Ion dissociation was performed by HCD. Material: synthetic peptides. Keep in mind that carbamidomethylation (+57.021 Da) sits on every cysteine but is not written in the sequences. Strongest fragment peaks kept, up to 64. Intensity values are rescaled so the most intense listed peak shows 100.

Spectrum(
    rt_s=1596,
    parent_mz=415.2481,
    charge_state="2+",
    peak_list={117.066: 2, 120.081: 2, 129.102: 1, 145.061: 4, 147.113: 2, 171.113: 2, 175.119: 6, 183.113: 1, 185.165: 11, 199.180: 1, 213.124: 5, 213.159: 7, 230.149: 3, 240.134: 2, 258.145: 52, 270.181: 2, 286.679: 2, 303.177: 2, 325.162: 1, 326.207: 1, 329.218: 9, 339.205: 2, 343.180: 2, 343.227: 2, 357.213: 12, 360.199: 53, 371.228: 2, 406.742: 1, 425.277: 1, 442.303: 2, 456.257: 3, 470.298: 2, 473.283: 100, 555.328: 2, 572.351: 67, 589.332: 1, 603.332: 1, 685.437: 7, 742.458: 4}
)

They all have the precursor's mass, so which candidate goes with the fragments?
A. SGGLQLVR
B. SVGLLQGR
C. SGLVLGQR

Chosen: C (SGLVLGQR). b and y ions matched in the spectrum: 5 for A, 6 for B and 12 for C.

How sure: very high
Assignments: 175.119 -> y1, 303.177 -> y2, 360.199 -> y3, 473.283 -> y4, 572.351 -> y5, 286.679 -> y5²⁺, 685.437 -> y6, 742.458 -> y7, 145.061 -> b2, 258.145 -> b3, 357.213 -> b4, 470.298 -> b5, 456.257 -> y4-NH3, 555.328 -> y5-NH3, 240.134 -> b3-H2O, 339.205 -> b4-H2O, 117.066 -> a2, 230.149 -> a3, 329.218 -> a4, 442.303 -> a5, 171.113 -> internal-GL, 185.165 -> internal-LV-CO, 213.159 -> internal-LV, 270.181 -> internal-GLV